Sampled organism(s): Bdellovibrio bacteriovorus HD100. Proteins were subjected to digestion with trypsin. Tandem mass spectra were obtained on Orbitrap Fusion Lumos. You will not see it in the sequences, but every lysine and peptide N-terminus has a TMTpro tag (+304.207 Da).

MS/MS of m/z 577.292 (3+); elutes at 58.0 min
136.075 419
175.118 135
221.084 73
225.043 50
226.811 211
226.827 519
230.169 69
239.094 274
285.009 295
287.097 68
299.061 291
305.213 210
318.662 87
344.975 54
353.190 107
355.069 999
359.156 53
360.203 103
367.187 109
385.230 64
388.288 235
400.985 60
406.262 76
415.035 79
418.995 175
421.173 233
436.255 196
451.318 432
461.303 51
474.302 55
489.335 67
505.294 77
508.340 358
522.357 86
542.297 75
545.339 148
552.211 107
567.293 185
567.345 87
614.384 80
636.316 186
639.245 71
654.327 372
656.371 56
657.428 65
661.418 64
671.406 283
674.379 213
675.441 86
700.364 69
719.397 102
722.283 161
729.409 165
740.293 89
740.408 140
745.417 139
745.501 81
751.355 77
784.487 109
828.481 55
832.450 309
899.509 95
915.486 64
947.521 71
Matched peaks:
ion	m/z
y1	175.118
y4	474.302
y5	545.339
y6	674.379
y7	745.417
y8	832.450
b1	436.255
b2	567.293
b3	654.327
y6-H2O	656.371
y9-CH4SO	915.486
b3-H2O	636.316
cleaved tag	305.213
Candidate sequences:
- MMSPM[Oxidation]SAEATVVR, probability 99%
Molecular formula: C65[13C]7H125N17[15N]2O23S3; Explained intensity: 22%; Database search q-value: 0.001; Protein: Lon protease (lon, Q6MH16); Position in protein: 278-290; Organism: Bdellovibrio bacteriovorus; Observed mass: 1728.854 Da; Residues whose order the peaks leave open: P4-M5, T10-V12